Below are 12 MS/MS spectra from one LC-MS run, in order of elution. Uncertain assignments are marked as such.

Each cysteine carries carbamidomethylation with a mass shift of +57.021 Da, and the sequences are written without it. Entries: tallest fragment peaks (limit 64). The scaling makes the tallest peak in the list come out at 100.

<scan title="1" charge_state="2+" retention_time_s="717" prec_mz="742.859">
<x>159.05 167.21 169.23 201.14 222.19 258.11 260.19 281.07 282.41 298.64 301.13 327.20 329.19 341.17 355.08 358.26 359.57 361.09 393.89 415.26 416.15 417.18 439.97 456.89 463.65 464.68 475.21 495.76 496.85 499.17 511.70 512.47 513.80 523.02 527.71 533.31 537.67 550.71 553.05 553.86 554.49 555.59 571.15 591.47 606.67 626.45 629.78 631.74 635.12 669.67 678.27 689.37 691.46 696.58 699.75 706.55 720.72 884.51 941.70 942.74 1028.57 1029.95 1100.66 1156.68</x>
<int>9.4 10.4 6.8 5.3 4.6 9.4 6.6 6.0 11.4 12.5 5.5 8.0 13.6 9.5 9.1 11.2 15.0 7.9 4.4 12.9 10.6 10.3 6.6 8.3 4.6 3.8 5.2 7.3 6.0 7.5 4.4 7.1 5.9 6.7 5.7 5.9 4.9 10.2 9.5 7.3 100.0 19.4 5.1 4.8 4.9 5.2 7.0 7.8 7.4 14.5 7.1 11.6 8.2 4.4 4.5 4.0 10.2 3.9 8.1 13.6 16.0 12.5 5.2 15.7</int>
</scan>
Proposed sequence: AEQGASGSQDPGKPR
Match confidence: very strong
Mods: none
Theoretical neutral mass: 1483.7015 Da
Share of listed intensity explained: 36%
Cleavages seen: 7 of 14
Labelled peaks: y5 = 554.49; y6 = 669.67; y8 = 884.51; y9 = 941.70; y11 2+ = 550.71; y12 = 1156.68; b2 = 201.14; b3 = 329.19; a3 = 301.13; a4 = 358.26; y10 or b11 = 1028.57; y5 iso1 = 555.59

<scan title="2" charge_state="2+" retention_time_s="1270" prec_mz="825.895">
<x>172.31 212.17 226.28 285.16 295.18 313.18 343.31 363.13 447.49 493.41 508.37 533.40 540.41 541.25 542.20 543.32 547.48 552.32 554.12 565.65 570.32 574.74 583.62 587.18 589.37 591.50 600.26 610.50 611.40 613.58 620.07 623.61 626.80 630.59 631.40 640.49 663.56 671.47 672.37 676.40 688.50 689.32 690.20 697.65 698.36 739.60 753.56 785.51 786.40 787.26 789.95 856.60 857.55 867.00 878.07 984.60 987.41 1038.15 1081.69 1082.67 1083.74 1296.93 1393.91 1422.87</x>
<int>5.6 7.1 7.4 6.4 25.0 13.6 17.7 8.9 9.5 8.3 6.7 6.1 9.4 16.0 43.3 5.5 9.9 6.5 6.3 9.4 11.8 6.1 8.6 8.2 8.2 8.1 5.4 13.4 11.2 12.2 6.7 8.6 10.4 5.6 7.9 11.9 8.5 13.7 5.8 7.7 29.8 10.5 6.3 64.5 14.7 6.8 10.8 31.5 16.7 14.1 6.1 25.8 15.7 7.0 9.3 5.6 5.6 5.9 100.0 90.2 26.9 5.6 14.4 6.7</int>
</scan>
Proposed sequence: EGAPGGTPQAGGEAQPAR
Match confidence: very strong
Mods: none
Theoretical neutral mass: 1649.7758 Da
Share of listed intensity explained: 38%
Cleavages seen: 7 of 17
Labelled peaks: y3 = 343.31; y6 = 671.47; y8 = 785.51; y9 = 856.60; y10 = 984.60; y11 = 1081.69; y15 = 1393.91; y15 2+ = 697.65; b7 = 570.32; y15-H2O 2+ = 688.50; b7-H2O = 552.32; y6 iso1 = 672.37; y8 iso1 = 786.40; y9 iso1 = 857.55

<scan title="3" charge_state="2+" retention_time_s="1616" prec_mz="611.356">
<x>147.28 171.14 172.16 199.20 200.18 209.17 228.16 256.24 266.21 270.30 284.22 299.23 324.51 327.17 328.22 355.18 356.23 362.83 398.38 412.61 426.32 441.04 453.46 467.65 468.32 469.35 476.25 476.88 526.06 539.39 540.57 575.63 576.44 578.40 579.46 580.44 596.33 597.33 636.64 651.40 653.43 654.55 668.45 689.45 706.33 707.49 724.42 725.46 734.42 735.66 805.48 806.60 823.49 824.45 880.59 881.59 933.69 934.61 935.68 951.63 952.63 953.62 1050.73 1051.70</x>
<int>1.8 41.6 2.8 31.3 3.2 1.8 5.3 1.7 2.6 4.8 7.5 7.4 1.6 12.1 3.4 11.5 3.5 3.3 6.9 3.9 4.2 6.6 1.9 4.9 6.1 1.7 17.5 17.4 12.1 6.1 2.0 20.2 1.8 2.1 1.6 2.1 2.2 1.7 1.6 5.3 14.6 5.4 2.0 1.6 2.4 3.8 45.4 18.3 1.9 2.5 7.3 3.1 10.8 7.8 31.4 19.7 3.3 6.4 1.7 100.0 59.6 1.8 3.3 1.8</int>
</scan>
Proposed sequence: LGVQKGVLHDR
Match confidence: moderate
Other candidates: LGVQKVGLHDR (very weak)
Labelled peaks for the first candidate: y8 2+ = 476.88; b2 = 171.14; b3 = 270.30; y8-H2O = 934.61; b5 or y9 2+ = 526.06; y8-H2O iso1 = 935.68

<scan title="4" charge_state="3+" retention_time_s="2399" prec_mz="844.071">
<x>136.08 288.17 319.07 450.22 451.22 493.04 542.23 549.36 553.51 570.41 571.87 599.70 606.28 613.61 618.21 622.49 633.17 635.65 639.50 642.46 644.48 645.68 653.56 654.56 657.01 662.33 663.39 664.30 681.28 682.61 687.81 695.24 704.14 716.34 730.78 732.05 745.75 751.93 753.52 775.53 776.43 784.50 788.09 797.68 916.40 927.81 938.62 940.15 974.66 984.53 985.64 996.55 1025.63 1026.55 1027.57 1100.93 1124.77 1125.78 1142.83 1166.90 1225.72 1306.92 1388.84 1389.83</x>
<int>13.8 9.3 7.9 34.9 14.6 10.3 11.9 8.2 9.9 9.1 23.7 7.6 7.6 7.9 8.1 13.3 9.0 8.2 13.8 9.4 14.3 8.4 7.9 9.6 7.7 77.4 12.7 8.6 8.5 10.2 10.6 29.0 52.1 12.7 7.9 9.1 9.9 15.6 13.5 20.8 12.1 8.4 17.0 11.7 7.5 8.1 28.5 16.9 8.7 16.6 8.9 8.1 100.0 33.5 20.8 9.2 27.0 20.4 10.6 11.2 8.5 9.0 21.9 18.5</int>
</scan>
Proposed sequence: KANIRDNGDGTYTVSYLPDMSGR
Match confidence: very strong
Mods: none
Theoretical neutral mass: 2529.1918 Da
Share of listed intensity explained: 66%
Cleavages seen: 11 of 22
Labelled peaks: y3 = 319.07; y4 = 450.22; y6 = 662.33; y7 = 775.53; y8 = 938.62; y9 = 1025.63; y10 = 1124.77; y11 = 1225.72; y11 2+ = 613.61; y12 = 1388.84; y13 2+ = 745.75; b9 = 984.53; b9 2+ = 493.04; b11 = 1142.83; b11 2+ = 571.87; b12 2+ = 653.56; b13 2+ = 704.14; b14 2+ = 753.52; b15-H2O 2+ = 788.09; y6-H2O or b12-H2O 2+ = 644.48; y12 2+ or b13-H2O 2+ = 695.24; y18 2+ or b18-H2O 2+ = 974.66; imm Y = 136.08; y4 iso1 = 451.22; y6 iso1 = 663.39; y7 iso1 = 776.43; b9 iso1 = 985.64; y9 iso1 = 1026.55; y10 iso1 = 1125.78; y12 iso1 = 1389.83

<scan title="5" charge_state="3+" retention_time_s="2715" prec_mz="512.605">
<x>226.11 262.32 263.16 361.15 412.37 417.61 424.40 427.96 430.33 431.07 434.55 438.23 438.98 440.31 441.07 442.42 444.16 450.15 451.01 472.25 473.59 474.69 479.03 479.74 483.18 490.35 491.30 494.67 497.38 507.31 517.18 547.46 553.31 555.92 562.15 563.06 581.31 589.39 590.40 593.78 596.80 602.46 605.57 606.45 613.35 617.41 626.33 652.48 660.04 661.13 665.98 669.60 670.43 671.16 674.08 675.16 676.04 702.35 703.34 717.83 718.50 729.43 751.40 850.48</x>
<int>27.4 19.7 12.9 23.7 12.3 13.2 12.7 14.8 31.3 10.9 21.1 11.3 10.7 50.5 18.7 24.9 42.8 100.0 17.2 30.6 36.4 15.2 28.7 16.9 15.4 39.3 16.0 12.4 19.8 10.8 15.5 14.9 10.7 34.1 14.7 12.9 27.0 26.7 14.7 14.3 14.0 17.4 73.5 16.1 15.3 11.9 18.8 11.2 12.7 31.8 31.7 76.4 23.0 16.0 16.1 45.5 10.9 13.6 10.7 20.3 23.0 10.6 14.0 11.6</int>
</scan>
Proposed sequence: VVWGTADIMIGFAR
Match confidence: moderate
Labelled peaks: y4 = 450.15; y9 2+ = 497.38; y12 2+ = 669.60; b7 = 729.43; y4 iso1 = 451.01

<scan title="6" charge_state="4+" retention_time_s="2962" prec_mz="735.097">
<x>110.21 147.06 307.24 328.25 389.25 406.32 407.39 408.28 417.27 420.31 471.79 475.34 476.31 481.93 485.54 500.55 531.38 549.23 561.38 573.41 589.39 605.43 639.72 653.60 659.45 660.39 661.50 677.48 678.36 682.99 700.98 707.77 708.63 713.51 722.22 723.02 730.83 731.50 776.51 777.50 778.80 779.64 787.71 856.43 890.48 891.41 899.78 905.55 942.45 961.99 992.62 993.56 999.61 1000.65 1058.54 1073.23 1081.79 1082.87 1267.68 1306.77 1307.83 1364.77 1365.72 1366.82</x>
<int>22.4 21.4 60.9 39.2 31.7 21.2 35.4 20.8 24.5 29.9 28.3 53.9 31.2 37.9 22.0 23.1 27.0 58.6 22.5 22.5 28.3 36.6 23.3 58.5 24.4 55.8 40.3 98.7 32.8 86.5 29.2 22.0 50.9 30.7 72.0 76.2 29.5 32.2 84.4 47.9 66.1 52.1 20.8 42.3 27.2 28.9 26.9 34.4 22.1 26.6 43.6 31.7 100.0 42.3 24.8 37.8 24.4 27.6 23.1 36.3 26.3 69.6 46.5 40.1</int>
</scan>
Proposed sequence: QNYLAEHCPPLHIPGSMSEVQELCK
Match confidence: very strong
Mods: only the fixed ones
Theoretical neutral mass: 2936.3619 Da
Share of listed intensity explained: 39%
Cleavages seen: 12 of 24
Labelled peaks: y1 = 147.06; y2 = 307.24; y3 = 420.31; y4 = 549.23; y5 = 677.48; y6 = 776.51; y7 = 905.55; y8 = 992.62; y11 = 1267.68; y12 = 1364.77; y12 2+ = 682.99; b3 = 406.32; b7 = 856.43; b13 2+ = 787.71; b19 2+ = 1081.79; y4-H2O = 531.38; y5-H2O = 659.45; b5-NH3 = 573.41; imm H = 110.21; y5 iso1 = 678.36; y6 iso1 = 777.50; y8 iso1 = 993.56; y12 iso1 = 1365.72

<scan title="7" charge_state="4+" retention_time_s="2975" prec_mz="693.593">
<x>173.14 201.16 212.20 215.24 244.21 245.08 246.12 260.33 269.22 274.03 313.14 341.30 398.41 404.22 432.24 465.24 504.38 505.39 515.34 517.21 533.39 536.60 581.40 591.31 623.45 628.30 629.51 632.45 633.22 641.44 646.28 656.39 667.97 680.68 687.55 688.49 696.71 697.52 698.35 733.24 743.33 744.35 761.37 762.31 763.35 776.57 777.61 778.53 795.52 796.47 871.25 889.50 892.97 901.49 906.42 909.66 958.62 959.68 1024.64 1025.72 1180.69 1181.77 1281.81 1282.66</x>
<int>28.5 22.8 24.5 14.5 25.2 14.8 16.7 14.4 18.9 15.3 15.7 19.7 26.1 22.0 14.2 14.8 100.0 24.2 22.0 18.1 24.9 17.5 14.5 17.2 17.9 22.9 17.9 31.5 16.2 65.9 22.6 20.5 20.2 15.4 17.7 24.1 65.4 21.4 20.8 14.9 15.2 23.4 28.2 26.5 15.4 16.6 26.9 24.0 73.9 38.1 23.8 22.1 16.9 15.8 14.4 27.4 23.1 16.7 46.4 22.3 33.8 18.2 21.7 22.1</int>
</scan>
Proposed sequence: VTPNGYTLDQCIQTGVDNPGHPFIK
Match confidence: very strong
Mods: only the fixed ones
Theoretical neutral mass: 2770.3385 Da
Share of listed intensity explained: 39%
Cleavages seen: 11 of 24
Labelled peaks: y2 = 260.33; y4 = 504.38; y5 = 641.44; y7 = 795.52; y7 2+ = 398.41; y8 = 909.66; y9 = 1024.64; y11 = 1180.69; y12 = 1281.81; y18 3+ = 680.68; b2 = 201.16; b6 = 632.45; y5-H2O = 623.45; a2 = 173.14; y4 iso1 = 505.39; y9 iso1 = 1025.72; y11 iso1 = 1181.77; y12 iso1 = 1282.66

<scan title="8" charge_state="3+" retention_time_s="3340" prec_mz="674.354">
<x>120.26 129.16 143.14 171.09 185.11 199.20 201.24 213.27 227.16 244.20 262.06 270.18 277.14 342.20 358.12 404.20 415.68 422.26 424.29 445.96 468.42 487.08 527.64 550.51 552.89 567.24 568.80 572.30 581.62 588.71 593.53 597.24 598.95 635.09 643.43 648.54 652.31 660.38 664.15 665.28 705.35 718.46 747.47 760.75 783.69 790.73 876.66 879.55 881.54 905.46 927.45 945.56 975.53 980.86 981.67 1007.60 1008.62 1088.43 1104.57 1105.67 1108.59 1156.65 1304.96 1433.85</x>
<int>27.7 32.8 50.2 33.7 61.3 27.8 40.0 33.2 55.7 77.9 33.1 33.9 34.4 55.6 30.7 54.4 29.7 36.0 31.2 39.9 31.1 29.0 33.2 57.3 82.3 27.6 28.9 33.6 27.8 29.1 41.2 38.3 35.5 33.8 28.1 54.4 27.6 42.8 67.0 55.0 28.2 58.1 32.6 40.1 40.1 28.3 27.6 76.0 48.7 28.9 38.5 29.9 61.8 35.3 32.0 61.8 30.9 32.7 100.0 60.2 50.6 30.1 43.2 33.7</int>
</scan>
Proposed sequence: VIEVFEAEEVEVFEKPK
Match confidence: very strong
Mods: none
Theoretical neutral mass: 2020.0405 Da
Share of listed intensity explained: 32%
Cleavages seen: 11 of 16
Labelled peaks: y2 = 244.20; y5 = 648.54; y6 = 747.47; y7 = 876.66; y8 = 975.53; y9 = 1104.57; y9 2+ = 552.89; y12 = 1433.85; y13 2+ = 790.73; y13 3+ = 527.64; b2 = 213.27; b3 = 342.20; b13 2+ = 760.75; y1-H2O = 129.16; a2 = 185.11; imm F = 120.26; y9 iso1 = 1105.67

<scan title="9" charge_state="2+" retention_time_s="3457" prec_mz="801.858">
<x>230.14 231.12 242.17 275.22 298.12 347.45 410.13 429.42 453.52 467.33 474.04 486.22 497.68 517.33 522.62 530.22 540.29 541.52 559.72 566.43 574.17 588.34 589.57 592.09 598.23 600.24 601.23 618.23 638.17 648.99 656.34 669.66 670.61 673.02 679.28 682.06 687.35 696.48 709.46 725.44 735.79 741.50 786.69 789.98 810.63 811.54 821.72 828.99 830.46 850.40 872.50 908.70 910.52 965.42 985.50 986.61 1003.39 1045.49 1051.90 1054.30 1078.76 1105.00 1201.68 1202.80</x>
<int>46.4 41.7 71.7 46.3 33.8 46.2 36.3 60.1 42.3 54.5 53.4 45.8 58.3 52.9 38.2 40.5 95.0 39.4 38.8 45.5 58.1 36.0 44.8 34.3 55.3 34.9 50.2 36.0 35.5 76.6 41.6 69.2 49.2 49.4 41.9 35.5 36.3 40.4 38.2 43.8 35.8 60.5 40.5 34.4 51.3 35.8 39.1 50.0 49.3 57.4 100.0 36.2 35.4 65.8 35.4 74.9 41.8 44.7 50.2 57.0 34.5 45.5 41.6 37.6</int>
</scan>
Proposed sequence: DDGNSEIMGYFVQK
Match confidence: strong
Mods: none
Theoretical neutral mass: 1601.7032 Da
Share of listed intensity explained: 13%
Cleavages seen: 5 of 13
Labelled peaks: y2 = 275.22; y6 = 741.50; y7 = 872.50; y8 = 985.50; y10 = 1201.68; b6 = 618.23; b6-H2O = 600.24; y10 iso1 = 1202.80

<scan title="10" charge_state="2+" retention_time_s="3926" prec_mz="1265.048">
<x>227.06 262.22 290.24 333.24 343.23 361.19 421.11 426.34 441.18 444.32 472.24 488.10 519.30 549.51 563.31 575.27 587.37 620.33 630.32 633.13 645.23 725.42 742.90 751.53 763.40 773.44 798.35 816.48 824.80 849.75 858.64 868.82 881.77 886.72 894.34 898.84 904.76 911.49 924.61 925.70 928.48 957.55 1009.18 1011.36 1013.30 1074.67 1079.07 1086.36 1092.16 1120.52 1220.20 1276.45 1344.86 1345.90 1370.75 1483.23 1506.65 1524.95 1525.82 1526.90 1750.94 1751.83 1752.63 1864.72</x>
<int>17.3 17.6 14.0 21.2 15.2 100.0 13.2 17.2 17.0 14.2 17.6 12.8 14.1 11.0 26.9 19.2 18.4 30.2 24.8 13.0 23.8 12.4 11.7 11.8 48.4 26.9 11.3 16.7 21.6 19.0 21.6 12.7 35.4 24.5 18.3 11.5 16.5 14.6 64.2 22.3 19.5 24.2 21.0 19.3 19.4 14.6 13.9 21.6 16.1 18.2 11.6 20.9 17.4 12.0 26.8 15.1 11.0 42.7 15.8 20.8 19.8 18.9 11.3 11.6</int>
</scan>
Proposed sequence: CEAWTMPEPGPAYDLTFCEVR
Match confidence: strong
Mods: only the fixed ones
Theoretical neutral mass: 2528.0811 Da
Share of listed intensity explained: 37%
Cleavages seen: 7 of 20
Labelled peaks: y4 = 563.31; y7 = 924.61; y11 = 1370.75; y13 = 1524.95; y15 = 1750.94; y19 2+ = 1120.52; b2 = 290.24; b3 = 361.19; b3-H2O = 343.23; b5-H2O = 630.32; a2 = 262.22; a3 = 333.24; a4 = 519.30; a5 = 620.33; y7 iso1 = 925.70; y13 iso1 = 1525.82; y15 iso1 = 1751.83

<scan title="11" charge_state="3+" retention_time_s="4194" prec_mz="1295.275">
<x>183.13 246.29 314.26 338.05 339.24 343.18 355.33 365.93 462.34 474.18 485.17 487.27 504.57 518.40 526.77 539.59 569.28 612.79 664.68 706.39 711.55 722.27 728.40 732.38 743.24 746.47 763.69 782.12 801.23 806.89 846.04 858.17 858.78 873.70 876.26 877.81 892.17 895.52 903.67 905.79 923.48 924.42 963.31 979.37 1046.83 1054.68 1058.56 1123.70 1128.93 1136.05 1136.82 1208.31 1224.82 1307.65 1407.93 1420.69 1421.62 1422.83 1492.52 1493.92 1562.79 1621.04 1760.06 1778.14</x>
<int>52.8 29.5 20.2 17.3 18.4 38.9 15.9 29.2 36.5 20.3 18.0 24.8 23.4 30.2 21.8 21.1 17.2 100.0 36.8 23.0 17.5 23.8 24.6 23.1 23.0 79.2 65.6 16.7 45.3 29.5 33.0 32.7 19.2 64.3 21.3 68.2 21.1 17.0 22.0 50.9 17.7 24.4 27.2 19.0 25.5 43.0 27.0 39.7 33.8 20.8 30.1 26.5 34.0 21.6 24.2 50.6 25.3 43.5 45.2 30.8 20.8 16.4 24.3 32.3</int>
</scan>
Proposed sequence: (+42.01)-SAAPGLLHQELSCPLCLQLFDAPVTAECGHSFCR
Match confidence: strong
Mods: acetylation on the N-terminus
Theoretical neutral mass: 3882.7950 Da
Share of listed intensity explained: 30%
Cleavages seen: 11 of 33
Labelled peaks: y4 = 569.28; y5 = 706.39; y6 = 763.69; y7 = 923.48; y7 2+ = 462.34; y9 = 1123.70; y10 = 1224.82; y12 = 1420.69; y15 2+ = 877.81; y18 2+ = 1054.68; b6 = 539.59; b10 = 1046.83; b16-NH3 = 1760.06; b26-H2O 2+ = 1407.93; y13 2+ or y6-NH3 = 746.47; y12 iso1 = 1421.62

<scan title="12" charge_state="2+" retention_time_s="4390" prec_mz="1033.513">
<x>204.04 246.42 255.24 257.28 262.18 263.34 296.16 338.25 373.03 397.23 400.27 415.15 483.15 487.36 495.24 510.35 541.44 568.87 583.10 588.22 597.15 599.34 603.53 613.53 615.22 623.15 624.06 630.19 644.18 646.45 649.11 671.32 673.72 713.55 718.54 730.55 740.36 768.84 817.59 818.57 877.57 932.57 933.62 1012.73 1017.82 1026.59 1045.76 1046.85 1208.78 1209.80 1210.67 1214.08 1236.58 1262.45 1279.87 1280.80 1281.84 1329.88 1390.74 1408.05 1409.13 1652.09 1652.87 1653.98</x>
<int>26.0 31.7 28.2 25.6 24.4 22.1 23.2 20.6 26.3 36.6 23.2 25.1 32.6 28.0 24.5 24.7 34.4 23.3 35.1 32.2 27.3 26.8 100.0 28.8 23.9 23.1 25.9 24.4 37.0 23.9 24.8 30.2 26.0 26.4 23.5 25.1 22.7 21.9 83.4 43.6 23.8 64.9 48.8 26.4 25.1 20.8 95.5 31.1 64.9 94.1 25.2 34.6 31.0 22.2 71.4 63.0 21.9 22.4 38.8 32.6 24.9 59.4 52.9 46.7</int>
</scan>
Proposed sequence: GDGANPFQAYLDVDLTLTR
Match confidence: very strong
Mods: none
Theoretical neutral mass: 2065.0116 Da
Share of listed intensity explained: 38%
Cleavages seen: 9 of 18
Labelled peaks: y5 = 603.53; y6 = 718.54; y7 = 817.59; y8 = 932.57; y9 = 1045.76; y10 = 1208.78; y11 = 1279.87; y12 = 1408.05; y14 = 1652.09; b5-H2O = 397.23; b6-NH3 = 495.24; y7 iso1 = 818.57; y8 iso1 = 933.62; y9 iso1 = 1046.85; y11 iso1 = 1280.80; y12 iso1 = 1409.13

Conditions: Organism(s): Homo sapiens. Three physically active volunteers drank deuterium oxide daily for 12 days, with vastus lateralis biopsies taken on days 8 and 12. Label-free proteomics measured protein abundance and fractional turnover from peptide mass isotopomer changes, to compare turnover in fractional, molar and absolute units. Experimental condition: material: vastus lateralis muscle; clinical group: healthy, physically active; treatment: daily deuterium oxide (D2O) intake; time: day 8 of D2O intake. Protein cleavage by trypsin. Recorded with HCD fragmentation (instrument: Q Exactive HF). Expect fragment mass errors of up to 0.5 m/z.